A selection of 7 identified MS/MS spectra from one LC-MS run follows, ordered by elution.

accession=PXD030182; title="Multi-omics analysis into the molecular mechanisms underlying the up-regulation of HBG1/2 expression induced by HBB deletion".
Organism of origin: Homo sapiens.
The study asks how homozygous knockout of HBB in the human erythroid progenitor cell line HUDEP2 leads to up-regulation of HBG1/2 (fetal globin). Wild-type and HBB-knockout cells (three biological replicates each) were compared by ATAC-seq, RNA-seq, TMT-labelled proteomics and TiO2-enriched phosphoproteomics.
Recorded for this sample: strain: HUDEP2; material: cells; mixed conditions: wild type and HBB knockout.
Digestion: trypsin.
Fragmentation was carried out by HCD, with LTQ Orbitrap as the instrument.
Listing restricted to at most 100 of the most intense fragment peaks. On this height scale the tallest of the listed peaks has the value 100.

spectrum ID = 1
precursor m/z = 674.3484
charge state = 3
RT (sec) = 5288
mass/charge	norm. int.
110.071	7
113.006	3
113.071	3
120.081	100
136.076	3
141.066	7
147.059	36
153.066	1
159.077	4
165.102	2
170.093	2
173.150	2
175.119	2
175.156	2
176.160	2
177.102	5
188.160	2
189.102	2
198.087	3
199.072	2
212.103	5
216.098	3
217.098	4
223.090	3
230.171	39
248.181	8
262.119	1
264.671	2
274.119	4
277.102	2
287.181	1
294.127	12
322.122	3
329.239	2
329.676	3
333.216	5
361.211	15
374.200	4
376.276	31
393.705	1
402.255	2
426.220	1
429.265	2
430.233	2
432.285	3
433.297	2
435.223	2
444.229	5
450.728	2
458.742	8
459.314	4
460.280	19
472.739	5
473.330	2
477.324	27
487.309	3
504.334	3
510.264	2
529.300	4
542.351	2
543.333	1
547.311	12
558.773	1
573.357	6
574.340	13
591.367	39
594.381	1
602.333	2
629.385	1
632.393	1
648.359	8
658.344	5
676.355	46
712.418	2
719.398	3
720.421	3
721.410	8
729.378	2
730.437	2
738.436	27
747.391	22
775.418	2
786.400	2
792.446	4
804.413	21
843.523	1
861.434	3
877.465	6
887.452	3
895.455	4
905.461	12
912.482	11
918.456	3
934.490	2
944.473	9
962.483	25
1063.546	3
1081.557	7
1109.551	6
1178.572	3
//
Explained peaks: [(376.276, "y1"), (477.324, "y2"), (591.367, "y3"), (738.436, "y4"), (912.482, "y5"), (361.211, "b1"), (460.280, "b2"), (547.311, "b3"), (676.355, "b4"), (747.391, "b5"), (804.413, "b6"), (905.461, "b7"), (962.483, "b8"), (1109.551, "b9"), (459.314, "y2-18"), (573.357, "y3-18"), (574.340, "y3-17"), (287.181, "y3-18^2"), (720.421, "y4-18"), (721.410, "y4-17"), (895.455, "y5-17"), (529.300, "b3-18"), (658.344, "b4-18"), (729.378, "b5-18"), (786.400, "b6-18"), (887.452, "b7-18"), (944.473, "b8-18"), (333.216, "a1"), (432.285, "a2"), (648.359, "a4"), (719.398, "a5"), (877.465, "a7"), (934.490, "a8"), (1081.557, "a9"), (141.066, "internal-GT-18"), (159.077, "internal-GT"), (198.087, "internal-NT-18"), (216.098, "internal-NT"), (262.119, "internal-FN"), (294.127, "internal-FC[+71.0371]-28"), (322.122, "internal-FC[+71.0371]"), (120.081, "imm(F)"), (230.171, "intact tag")]
Possible identities:
1. [+229.1629]-MVSEAGTGFC[+71.0371]FNTK[+229.1629], probability 90%

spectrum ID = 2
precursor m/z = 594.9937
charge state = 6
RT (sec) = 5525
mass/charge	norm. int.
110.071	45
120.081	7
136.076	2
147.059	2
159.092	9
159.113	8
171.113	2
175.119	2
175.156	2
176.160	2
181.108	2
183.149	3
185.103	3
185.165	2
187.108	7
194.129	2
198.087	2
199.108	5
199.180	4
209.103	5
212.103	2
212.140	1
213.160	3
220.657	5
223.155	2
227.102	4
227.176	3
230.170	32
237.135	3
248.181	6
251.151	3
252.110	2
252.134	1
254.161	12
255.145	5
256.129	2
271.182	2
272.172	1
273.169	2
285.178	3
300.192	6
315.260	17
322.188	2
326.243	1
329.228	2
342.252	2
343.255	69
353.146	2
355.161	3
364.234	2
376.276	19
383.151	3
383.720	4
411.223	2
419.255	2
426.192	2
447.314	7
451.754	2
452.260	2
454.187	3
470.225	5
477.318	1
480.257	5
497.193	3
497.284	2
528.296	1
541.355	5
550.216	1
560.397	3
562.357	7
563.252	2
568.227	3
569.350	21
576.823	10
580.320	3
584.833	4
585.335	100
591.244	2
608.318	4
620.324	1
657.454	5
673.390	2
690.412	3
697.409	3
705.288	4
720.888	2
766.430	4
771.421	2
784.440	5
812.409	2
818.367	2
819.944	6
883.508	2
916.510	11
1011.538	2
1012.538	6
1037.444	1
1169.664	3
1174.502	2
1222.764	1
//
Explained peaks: [(376.276, "y1"), (562.357, "y2"), (690.412, "y3"), (916.510, "y5"), (1169.664, "y7"), (585.335, "y7^2"), (720.888, "y10^2"), (771.421, "y11^2"), (819.944, "y12^2"), (343.255, "b1"), (569.350, "b3"), (697.409, "b4"), (784.440, "b5"), (883.508, "b6"), (1222.764, "b9"), (273.169, "y2-17^2"), (673.390, "y3-17"), (528.296, "y6-17^2"), (576.823, "y7-17^2"), (766.430, "b5-18"), (315.260, "a1"), (541.355, "a3"), (159.113, "internal-SV-28"), (171.113, "internal-PT-28"), (181.108, "internal-HA-28"), (185.165, "internal-VL-28"), (187.108, "internal-SV"), (199.108, "internal-PT"), (199.180, "internal-LL-28"), (209.103, "internal-HA"), (212.103, "internal-NP"), (213.160, "internal-VL"), (223.155, "internal-LH-28"), (227.102, "internal-PE"), (227.176, "internal-LL"), (251.151, "internal-LH"), (252.110, "internal-HN"), (254.161, "internal-PR"), (256.129, "internal-PTG"), (300.192, "internal-SVL"), (322.188, "internal-LHA"), (326.243, "internal-VLL"), (355.161, "internal-PEQ"), (364.234, "internal-LLH"), (383.151, "internal-HAC[+71.0371]"), (454.187, "internal-HAC[+71.0371]A"), (470.225, "internal-PTGVD"), (477.318, "internal-LLLH"), (480.257, "internal-PRPE"), (497.193, "internal-C[+71.0371]AHN"), (608.318, "internal-PRPEQ"), (110.071, "imm(H)"), (159.092, "imm(W)"), (230.170, "intact tag")]
Possible identities:
1. [+229.1629]-IPEQSVLLLHAC[+71.0371]AHNPTGVDPRPEQWK[+229.1629], probability 90%

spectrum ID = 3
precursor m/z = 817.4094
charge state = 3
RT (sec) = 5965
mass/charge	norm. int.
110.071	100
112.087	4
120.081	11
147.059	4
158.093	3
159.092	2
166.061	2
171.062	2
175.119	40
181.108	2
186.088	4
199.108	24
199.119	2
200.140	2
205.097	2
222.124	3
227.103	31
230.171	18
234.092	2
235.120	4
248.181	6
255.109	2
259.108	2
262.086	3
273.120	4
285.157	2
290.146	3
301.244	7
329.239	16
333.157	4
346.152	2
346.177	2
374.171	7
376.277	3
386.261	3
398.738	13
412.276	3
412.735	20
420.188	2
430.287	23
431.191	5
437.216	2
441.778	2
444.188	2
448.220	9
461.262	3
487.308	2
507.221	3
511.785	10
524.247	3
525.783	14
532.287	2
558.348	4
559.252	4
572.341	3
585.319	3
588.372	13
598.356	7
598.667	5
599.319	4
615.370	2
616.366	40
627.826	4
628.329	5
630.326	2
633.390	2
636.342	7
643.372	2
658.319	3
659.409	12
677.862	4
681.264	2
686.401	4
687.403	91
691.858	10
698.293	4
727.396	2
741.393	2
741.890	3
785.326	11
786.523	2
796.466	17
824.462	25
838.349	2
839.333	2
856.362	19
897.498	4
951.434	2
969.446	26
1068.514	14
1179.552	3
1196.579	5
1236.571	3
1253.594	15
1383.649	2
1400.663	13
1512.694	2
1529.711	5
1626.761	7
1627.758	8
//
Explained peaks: [(175.119, "y1"), (290.146, "y2"), (437.216, "y3"), (524.247, "y4"), (698.293, "y5"), (785.326, "y6"), (856.362, "y7"), (969.446, "y8"), (1068.514, "y9"), (1196.579, "y10"), (1253.594, "y11"), (1400.663, "y12"), (1529.711, "y13"), (1626.761, "y14"), (329.239, "b1"), (430.287, "b2"), (616.366, "b3"), (687.403, "b4"), (824.462, "b5"), (412.735, "b5^2"), (461.262, "b6^2"), (525.783, "b7^2"), (599.319, "b8^2"), (627.826, "b9^2"), (691.858, "b10^2"), (741.393, "b11^2"), (158.093, "y1-17"), (273.120, "y2-17"), (420.188, "y3-17"), (507.221, "y4-17"), (681.264, "y5-17"), (838.349, "y7-18"), (839.333, "y7-17"), (951.434, "y8-18"), (1179.552, "y10-17"), (1236.571, "y11-17"), (1383.649, "y12-17"), (412.276, "b2-18"), (598.356, "b3-18"), (301.244, "a1"), (588.372, "a3"), (659.409, "a4"), (796.466, "a5"), (186.088, "internal-GQ"), (199.108, "internal-PE-28"), (205.097, "internal-FG"), (227.103, "internal-PE"), (234.092, "internal-SC[+71.0371]-28"), (235.120, "internal-HP"), (262.086, "internal-SC[+71.0371]"), (285.157, "internal-GQV"), (333.157, "internal-FGQ"), (374.171, "internal-PEF"), (431.191, "internal-PEFG"), (559.252, "internal-PEFGQ"), (658.319, "internal-PEFGQV"), (110.071, "imm(H)"), (112.087, "imm(R-17)"), (120.081, "imm(F)"), (159.092, "imm(W)"), (230.171, "intact tag"), (628.329, "b9^2 M+1"), (741.890, "b11^2 M+1"), (1627.758, "y14 M+1")]
Possible identities:
1. [+229.1629]-VTWAHPEFGQVLASC[+71.0371]SFDR, probability 90%

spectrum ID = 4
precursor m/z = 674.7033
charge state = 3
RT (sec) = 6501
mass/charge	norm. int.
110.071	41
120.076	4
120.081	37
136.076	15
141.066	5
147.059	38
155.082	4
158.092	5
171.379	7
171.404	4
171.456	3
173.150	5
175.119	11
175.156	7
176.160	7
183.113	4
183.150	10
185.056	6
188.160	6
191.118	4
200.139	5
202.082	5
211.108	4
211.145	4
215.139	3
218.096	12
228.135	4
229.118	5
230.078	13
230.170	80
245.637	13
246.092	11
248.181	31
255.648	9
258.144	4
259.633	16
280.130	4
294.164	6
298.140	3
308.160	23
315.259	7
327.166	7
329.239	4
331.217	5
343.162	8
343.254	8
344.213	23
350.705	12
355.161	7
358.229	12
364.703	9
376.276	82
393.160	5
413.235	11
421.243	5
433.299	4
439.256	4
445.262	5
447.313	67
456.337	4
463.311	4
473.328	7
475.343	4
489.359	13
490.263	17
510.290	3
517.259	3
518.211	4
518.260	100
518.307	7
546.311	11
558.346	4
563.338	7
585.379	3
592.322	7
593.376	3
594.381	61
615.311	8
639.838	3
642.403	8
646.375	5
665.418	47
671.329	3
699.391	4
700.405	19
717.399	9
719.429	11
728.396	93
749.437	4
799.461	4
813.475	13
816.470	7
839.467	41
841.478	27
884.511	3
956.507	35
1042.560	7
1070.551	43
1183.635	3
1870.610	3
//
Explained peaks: [(376.276, "y1"), (447.313, "y2"), (594.381, "y3"), (665.418, "y4"), (839.467, "y5"), (344.213, "b1"), (518.260, "b2"), (615.311, "b3"), (728.396, "b4"), (841.478, "b5"), (956.507, "b6"), (1070.551, "b7"), (1183.635, "b8"), (490.263, "a2"), (700.405, "a4"), (1042.560, "a7"), (183.150, "internal-PL-28"), (200.139, "internal-NI-28"), (202.082, "internal-DN-28"), (211.145, "internal-PL"), (218.096, "internal-C[+71.0371]A-28"), (228.135, "internal-NI"), (229.118, "internal-ID"), (230.078, "internal-DN"), (246.092, "internal-C[+71.0371]A"), (343.162, "internal-IDN"), (393.160, "internal-C[+71.0371]AF"), (439.256, "internal-PLID"), (120.081, "imm(F)"), (230.170, "intact tag")]
Possible identities:
1. [+229.1629]-NC[+71.0371]PLIDNIC[+71.0371]AFAK[+229.1629], probability 90%

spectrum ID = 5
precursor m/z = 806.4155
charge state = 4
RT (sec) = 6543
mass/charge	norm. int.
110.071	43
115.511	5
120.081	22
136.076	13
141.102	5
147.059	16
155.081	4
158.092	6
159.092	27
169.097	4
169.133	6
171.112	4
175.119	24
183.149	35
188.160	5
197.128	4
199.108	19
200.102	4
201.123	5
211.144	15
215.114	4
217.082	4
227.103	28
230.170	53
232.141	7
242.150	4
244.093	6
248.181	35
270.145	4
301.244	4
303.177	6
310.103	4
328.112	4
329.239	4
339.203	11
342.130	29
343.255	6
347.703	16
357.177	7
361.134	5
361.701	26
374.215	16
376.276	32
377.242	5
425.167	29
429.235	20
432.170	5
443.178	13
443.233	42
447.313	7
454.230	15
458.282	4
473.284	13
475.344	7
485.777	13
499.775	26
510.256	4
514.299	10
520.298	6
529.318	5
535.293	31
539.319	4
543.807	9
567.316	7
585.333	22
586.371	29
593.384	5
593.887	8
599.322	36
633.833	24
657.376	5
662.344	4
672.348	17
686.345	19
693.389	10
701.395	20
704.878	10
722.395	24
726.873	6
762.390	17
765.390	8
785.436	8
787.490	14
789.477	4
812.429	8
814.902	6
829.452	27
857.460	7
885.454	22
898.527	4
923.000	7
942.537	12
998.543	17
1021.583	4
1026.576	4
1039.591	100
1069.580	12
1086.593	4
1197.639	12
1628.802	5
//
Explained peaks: [(175.119, "y1"), (232.141, "y2"), (303.177, "y3"), (374.215, "y4"), (473.284, "y5"), (586.371, "y6"), (701.395, "y7"), (829.452, "y8"), (942.537, "y9"), (1039.591, "y10"), (520.298, "y10^2"), (377.242, "b1"), (514.299, "b2"), (585.333, "b3"), (722.395, "b4"), (361.701, "b4^2"), (885.454, "b5"), (443.233, "b5^2"), (998.543, "b6"), (499.775, "b6^2"), (1069.580, "b7"), (535.293, "b7^2"), (1197.639, "b8"), (599.322, "b8^2"), (686.345, "b9^2"), (1628.802, "b11"), (814.902, "b11^2"), (158.092, "y1-17"), (215.114, "y2-17"), (812.429, "y8-17"), (1021.583, "y10-18"), (857.460, "a5"), (141.102, "internal-AP-28"), (169.097, "internal-AP"), (171.112, "internal-VA"), (183.149, "internal-IP-28"), (199.108, "internal-PE-28"), (200.102, "internal-AQ"), (211.144, "internal-IP"), (217.082, "internal-DT"), (227.103, "internal-PE"), (242.150, "internal-LQ"), (244.093, "internal-QD"), (339.203, "internal-PLQ"), (342.130, "internal-PED"), (357.177, "internal-LQD"), (361.134, "internal-C[+71.0371]W"), (432.170, "internal-C[+71.0371]WA"), (443.178, "internal-PEDT"), (454.230, "internal-PLQD"), (567.316, "internal-PLQDL"), (110.071, "imm(H)"), (120.081, "imm(F)"), (136.076, "imm(Y)"), (159.092, "imm(W)"), (230.170, "intact tag")]
Possible identities:
1. [+229.1629]-FHAHYIAQC[+71.0371]WAPEDTIPLQDLVAAGR, probability 90%

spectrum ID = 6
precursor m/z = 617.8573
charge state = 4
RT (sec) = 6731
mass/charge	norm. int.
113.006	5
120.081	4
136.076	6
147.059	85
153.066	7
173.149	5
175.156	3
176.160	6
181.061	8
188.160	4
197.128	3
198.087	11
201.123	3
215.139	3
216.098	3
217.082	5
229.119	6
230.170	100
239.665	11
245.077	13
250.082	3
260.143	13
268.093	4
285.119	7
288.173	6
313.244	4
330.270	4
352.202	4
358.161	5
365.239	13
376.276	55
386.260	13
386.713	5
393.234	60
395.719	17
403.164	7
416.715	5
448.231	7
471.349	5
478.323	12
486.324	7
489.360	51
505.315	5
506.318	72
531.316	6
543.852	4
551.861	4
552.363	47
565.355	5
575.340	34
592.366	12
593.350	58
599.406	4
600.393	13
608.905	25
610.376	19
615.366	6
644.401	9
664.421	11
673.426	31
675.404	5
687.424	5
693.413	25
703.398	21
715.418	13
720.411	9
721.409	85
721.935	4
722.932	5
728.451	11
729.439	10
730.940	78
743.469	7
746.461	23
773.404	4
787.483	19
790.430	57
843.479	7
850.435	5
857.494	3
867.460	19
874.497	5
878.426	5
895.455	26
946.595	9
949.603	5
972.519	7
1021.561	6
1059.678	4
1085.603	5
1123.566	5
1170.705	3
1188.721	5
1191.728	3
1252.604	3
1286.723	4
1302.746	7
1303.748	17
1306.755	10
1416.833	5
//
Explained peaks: [(376.276, "y1"), (489.360, "y2"), (746.461, "y4"), (552.363, "y5^2"), (608.905, "y6^2"), (673.426, "y7^2"), (730.940, "y8^2"), (787.483, "y9^2"), (874.497, "y10^2"), (393.234, "b1"), (506.318, "b2"), (593.350, "b3"), (721.409, "b4"), (895.455, "b5"), (1123.566, "b7"), (1252.604, "b8"), (471.349, "y2-18"), (600.393, "y3-18"), (728.451, "y4-18"), (729.439, "y4-17"), (543.852, "y5-17^2"), (664.421, "y7-18^2"), (721.935, "y8-18^2"), (575.340, "b3-18"), (703.398, "b4-18"), (878.426, "b5-17"), (365.239, "a1"), (478.323, "a2"), (565.355, "a3"), (693.413, "a4"), (867.460, "a5"), (198.087, "internal-SQ-18"), (201.123, "internal-IS"), (216.098, "internal-SQ"), (217.082, "internal-DE-28"), (229.119, "internal-ID"), (245.077, "internal-DE"), (358.161, "internal-IDE"), (403.164, "internal-C[+71.0371]ID"), (486.324, "internal-K[+229.1629]Q"), (599.406, "internal-IK[+229.1629]Q"), (615.366, "internal-K[+229.1629]QE"), (715.418, "internal-DEIK[+229.1629]"), (136.076, "imm(Y)"), (230.170, "intact tag")]
Possible identities:
1. [+229.1629]-YISQC[+71.0371]IDEIK[+229.1629]QELK[+229.1629], probability 90%

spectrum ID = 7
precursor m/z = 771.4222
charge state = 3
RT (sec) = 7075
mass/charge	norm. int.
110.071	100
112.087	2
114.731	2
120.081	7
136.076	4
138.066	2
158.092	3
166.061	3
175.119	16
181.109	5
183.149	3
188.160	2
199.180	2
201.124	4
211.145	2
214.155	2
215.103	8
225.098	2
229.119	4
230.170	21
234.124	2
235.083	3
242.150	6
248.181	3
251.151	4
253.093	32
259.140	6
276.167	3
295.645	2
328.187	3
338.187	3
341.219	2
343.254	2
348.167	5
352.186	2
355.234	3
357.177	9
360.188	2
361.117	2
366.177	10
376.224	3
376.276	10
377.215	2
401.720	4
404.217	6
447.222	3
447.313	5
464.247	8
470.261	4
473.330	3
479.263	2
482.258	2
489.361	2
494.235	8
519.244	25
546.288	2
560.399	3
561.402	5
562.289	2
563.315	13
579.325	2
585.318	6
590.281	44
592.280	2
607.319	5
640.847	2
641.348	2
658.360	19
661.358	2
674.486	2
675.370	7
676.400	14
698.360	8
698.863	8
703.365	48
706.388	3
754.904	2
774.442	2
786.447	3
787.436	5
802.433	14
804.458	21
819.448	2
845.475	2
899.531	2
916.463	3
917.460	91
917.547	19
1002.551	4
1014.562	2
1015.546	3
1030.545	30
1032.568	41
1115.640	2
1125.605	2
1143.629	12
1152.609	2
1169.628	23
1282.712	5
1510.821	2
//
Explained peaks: [(175.119, "y1"), (276.167, "y2"), (377.215, "y3"), (464.247, "y4"), (563.315, "y5"), (676.400, "y6"), (804.458, "y7"), (917.547, "y8"), (1032.568, "y9"), (1169.628, "y10"), (585.318, "y10^2"), (1282.712, "y11"), (1510.821, "y13"), (404.217, "b1"), (519.244, "b2"), (590.281, "b3"), (703.365, "b4"), (802.433, "b5"), (917.460, "b6"), (1030.545, "b7"), (1143.629, "b8"), (640.847, "b9^2"), (698.360, "b10^2"), (754.904, "b11^2"), (158.092, "y1-17"), (259.140, "y2-17"), (360.188, "y3-17"), (447.222, "y4-17"), (546.288, "y5-17"), (786.447, "y7-18"), (787.436, "y7-17"), (899.531, "y8-18"), (1014.562, "y9-18"), (1015.546, "y9-17"), (1152.609, "y10-17"), (376.224, "a1"), (562.289, "a3"), (675.370, "a4"), (774.442, "a5"), (1002.551, "a7"), (1115.640, "a8"), (201.124, "internal-DL-28"), (214.155, "internal-IQ-28"), (215.103, "internal-VD"), (225.098, "internal-HD-28"), (229.119, "internal-DL"), (242.150, "internal-IQ"), (251.151, "internal-IH"), (253.093, "internal-HD"), (328.187, "internal-IVD"), (341.219, "internal-QIV"), (355.234, "internal-IQI"), (357.177, "internal-DIQ"), (366.177, "internal-IHD"), (470.261, "internal-DIQI"), (479.263, "internal-DLIH"), (494.235, "internal-HDIQ"), (110.071, "imm(H)"), (112.087, "imm(R-17)"), (230.170, "intact tag"), (641.348, "b9^2 M+1"), (698.863, "b10^2 M+1")]
Possible identities:
1. [+229.1629]-C[+71.0371]DAIVDLIHDIQIVSTTR, probability 90%